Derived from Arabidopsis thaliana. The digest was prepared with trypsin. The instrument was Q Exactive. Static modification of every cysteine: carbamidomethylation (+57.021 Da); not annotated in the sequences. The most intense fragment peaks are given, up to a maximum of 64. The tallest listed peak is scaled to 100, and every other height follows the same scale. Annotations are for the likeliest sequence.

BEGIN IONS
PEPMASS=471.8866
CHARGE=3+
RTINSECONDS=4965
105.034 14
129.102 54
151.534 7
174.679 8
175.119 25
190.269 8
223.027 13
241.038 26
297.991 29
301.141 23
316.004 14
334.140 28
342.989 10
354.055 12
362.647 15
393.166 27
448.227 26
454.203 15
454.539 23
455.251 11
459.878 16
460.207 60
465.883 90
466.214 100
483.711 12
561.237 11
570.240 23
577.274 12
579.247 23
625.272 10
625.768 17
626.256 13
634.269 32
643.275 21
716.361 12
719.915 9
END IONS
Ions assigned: y1 +R (175.119), y3 +SW (448.227), y4 +E (577.274), y10++ (579.247), y11++ +Q (643.275), b6++ (334.140), b7++ +G (362.647), b9++ +LE (483.711), y10-H2O++ (570.240), y11-H2O++ (634.269), prec-H2O+++ (465.883), prec-NH3+++ (466.214)
Ranked matches:
1) KQSLGDGLESWR + a calcium ion in place of two protons (+37.947 Da) (site open): fairly high, 90%